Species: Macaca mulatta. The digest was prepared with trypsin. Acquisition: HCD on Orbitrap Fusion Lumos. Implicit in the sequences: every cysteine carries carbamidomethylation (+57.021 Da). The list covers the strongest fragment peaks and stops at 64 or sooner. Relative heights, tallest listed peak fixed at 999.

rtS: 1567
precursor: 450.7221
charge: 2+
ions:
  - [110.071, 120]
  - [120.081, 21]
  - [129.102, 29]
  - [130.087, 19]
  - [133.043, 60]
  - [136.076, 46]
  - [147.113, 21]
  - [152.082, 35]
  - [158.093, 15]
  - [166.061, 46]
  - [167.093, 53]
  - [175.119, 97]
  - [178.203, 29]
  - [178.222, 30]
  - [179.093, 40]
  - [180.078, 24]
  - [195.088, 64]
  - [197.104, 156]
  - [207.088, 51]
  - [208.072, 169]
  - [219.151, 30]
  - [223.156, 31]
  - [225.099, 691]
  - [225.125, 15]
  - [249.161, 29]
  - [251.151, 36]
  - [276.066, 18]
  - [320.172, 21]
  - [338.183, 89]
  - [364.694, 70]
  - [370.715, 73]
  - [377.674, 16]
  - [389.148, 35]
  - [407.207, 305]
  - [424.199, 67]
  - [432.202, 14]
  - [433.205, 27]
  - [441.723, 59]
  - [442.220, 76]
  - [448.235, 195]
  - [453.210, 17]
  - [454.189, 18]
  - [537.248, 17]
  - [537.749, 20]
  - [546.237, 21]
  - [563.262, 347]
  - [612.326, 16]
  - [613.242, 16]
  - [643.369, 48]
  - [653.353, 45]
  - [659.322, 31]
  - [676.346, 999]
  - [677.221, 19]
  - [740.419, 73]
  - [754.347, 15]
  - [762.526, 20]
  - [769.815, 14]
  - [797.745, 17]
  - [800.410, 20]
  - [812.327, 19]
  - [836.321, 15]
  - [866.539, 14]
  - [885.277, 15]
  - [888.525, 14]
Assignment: SHLDCIR - 0.99
PTMs: only the fixed ones; Molecular formula: C36H61N13O12S; Calculated mass: 899.4283 Da; Intensity explained: 69%; Bond coverage: 6 of 6; Neutral mass: 899.430 Da; Specificity: one end was not made by the enzyme; Order not fixed by the main ion series: none
Assigned peaks: 175.119 is y1, 448.235 is y3, 563.262 is y4, 676.346 is y5, 407.207 is y6++, 225.099 is b2, 338.183 is b3, 453.210 is b4, 613.242 is b5, 158.093 is y1-NH3, 546.237 is y4-NH3, 659.322 is y5-NH3, 207.088 is b2-H2O, 320.172 is b3-H2O, 197.104 is a2, 223.156 is internal HL-CO, 251.151 is internal HL, 276.066 is internal DC, 389.148 is internal LDC, 110.071 is Imm-H, 133.043 is Imm-C(cam)